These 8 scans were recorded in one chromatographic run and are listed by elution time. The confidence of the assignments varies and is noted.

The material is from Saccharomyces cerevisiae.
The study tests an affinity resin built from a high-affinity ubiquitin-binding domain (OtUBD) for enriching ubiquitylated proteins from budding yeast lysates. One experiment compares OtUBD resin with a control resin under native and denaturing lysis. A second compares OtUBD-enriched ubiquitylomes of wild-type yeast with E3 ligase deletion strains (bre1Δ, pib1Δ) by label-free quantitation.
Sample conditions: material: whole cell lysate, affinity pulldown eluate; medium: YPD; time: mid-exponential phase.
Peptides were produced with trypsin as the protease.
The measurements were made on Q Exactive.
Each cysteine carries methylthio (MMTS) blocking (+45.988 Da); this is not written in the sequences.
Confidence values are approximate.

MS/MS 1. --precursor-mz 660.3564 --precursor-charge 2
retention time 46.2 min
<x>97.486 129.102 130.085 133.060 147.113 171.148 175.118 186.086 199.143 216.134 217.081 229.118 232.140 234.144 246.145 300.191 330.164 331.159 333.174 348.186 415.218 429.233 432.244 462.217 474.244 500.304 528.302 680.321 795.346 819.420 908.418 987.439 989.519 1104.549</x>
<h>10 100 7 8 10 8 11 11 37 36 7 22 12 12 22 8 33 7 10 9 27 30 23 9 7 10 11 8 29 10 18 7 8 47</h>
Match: unassigned

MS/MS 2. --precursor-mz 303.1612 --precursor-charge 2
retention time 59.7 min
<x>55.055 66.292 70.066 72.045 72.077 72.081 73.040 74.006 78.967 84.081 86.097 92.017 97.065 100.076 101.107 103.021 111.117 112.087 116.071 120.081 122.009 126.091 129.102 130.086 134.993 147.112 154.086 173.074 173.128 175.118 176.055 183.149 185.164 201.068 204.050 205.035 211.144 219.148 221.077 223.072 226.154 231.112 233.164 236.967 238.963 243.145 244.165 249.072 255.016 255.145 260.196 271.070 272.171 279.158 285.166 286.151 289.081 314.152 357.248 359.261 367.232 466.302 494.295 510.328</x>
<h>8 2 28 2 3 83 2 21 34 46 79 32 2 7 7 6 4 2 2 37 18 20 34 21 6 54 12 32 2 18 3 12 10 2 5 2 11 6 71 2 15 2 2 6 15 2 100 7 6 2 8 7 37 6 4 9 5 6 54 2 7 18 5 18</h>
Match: no peptide assigned

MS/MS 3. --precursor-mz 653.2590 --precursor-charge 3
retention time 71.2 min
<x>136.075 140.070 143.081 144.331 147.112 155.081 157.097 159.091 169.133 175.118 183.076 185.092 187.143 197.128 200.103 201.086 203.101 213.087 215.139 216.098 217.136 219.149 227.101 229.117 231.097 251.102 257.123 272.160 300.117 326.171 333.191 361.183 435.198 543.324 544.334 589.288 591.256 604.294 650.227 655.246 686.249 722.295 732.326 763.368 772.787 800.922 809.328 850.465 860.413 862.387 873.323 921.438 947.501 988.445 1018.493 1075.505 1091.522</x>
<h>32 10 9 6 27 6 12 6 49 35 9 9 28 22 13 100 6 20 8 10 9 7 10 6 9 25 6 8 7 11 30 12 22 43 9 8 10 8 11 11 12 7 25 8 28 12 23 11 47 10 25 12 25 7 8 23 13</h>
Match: not identified

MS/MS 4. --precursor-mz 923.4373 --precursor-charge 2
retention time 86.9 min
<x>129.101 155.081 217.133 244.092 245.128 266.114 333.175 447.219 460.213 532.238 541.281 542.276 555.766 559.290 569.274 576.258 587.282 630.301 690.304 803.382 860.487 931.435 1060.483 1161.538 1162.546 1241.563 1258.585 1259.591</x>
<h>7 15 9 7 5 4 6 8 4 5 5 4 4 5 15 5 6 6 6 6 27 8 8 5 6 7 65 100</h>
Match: not identified

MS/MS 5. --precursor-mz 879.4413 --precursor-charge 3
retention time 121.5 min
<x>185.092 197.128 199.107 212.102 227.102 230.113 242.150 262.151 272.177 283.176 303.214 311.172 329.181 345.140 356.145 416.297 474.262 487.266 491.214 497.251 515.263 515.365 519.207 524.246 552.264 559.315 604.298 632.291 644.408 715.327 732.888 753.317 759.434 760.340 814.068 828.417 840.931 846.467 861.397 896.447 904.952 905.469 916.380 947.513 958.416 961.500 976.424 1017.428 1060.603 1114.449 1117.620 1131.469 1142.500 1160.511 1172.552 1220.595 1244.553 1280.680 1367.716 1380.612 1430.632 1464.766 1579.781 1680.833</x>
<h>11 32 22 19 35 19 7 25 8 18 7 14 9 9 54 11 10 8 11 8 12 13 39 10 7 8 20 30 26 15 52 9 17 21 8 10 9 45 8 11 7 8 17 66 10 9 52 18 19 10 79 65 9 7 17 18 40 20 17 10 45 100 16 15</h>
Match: not identified

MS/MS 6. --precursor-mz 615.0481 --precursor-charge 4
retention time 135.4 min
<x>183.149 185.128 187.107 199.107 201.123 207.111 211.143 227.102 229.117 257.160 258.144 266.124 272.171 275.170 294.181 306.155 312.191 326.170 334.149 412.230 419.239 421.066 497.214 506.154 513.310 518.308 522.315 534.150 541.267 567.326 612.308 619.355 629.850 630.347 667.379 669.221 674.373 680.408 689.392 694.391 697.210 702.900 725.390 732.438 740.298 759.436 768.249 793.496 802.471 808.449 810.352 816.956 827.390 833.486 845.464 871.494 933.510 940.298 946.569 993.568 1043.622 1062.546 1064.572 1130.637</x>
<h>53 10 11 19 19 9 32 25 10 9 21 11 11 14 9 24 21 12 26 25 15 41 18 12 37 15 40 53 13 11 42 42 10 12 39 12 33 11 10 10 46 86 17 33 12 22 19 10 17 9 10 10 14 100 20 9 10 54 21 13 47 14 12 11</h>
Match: no reliable match

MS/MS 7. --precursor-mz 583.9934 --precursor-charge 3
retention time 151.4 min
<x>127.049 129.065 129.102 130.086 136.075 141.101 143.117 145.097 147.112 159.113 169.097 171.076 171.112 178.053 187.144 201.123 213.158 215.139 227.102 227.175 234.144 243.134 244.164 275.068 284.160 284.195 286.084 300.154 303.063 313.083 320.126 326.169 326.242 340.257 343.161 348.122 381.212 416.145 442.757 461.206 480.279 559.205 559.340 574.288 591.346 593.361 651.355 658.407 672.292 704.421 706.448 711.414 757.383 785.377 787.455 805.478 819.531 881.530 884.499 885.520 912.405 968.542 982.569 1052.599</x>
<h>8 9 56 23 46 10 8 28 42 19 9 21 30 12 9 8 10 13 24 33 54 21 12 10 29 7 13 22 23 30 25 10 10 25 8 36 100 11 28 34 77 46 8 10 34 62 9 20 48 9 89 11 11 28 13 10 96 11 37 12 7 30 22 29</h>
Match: unknown

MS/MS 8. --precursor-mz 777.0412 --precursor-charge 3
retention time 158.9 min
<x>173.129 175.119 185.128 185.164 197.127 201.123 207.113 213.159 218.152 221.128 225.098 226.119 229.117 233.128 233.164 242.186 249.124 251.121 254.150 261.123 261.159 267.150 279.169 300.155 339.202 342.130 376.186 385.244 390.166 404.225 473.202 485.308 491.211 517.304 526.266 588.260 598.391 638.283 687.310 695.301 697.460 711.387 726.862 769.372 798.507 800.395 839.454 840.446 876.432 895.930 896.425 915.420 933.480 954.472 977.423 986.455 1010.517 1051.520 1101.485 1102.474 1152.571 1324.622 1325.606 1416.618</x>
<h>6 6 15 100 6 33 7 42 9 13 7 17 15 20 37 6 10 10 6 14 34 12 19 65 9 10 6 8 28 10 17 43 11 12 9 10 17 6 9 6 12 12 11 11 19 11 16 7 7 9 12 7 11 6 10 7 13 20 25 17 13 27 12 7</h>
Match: IFMFPEDYYIHDLQDIAAK
Assignment confidence: toss-up, 50%
Competing matches: none in contention
Ions assigned: y2 = 218.152, y5 = 517.304, y9 = 1010.517, y15++ = 895.930, b2 = 261.159, y2-NH3 = 201.123, y4-NH3 = 385.244, a2 = 233.164, y15++ 13C = 896.425